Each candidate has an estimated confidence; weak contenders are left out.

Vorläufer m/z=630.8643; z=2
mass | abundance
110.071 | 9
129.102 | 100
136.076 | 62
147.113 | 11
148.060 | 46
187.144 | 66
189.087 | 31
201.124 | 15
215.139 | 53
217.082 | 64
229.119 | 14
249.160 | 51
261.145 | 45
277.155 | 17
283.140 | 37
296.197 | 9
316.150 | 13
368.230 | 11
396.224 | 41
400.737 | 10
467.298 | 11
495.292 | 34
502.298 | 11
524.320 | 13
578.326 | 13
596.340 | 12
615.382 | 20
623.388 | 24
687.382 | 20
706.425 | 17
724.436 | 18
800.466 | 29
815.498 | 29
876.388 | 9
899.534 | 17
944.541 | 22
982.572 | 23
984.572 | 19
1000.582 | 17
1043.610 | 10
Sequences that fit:
1. YLKPGQLVTLE: high
Mods: none
Calculated monoisotopic mass: 1259.7125 Da
Explained intensity: 46%
Bonds covered: 7 of 10
Termini: one end was not made by the enzyme
Order not fixed by the main ion series: Y1-L2, K3-P4, G5-Q6
Fragment assignments:
* 136.08 = Imm-Y
* 148.06 = y1
* 249.16 = a2
* 261.15 = y2
* 277.16 = b2
* 283.14 = internal PGQ
* 396.22 = internal PGQL
* 400.74 = b7++
* 495.29 = internal PGQLV
* 502.30 = b4
* 596.34 = internal PGQLVT
* 687.38 = b6
* 800.47 = b7
* 899.53 = b8
* 982.57 = b9-H2O
* 984.57 = y9
* 1000.58 = b9

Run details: The peptides come from proteins digested with trypsin. The mass spectrometer used was Orbitrap Exploris 480, with HCD as the fragmentation method.